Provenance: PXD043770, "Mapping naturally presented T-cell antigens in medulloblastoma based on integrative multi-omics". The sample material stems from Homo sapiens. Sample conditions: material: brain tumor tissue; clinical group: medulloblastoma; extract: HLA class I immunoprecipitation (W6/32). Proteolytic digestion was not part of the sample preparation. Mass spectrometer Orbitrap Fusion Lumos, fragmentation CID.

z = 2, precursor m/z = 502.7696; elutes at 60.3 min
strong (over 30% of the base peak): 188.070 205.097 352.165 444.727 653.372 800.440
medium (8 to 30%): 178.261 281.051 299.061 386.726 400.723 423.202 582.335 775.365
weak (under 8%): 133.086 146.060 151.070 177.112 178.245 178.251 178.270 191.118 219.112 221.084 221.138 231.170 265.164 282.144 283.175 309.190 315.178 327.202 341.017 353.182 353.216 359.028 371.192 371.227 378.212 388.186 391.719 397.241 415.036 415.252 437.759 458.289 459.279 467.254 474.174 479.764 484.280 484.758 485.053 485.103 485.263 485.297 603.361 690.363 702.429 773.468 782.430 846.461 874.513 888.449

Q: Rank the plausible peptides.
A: ASRGPIAFW, probability 99%

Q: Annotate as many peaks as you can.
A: 191.118 (int. AF-CO) | 205.097 (y1) | 219.112 (int. AF) | 315.178 (b3) | 352.165 (y2) | 391.719 (b8-H2O^2) | 400.723 (b8^2) | 423.202 (y3) | 467.254 (y8^2) | 582.335 (b6) | 653.372 (b7) | 690.363 (y6) | 782.430 (b8-H2O) | 800.440 (b8) | 846.461 (y7)

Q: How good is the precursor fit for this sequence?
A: The calculated m/z equals 502.7693; accordingly, the error equals +0.7 ppm.

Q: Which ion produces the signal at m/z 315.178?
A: The signal at m/z 315.178 corresponds to b3, namely the first 3 residues (ASR), charge 1+.

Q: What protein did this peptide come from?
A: Melanoma-associated antigen D2 (MAGED2, Q9UNF1), residues 217 to 225.

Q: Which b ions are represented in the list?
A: b3, b6, b7 and b8.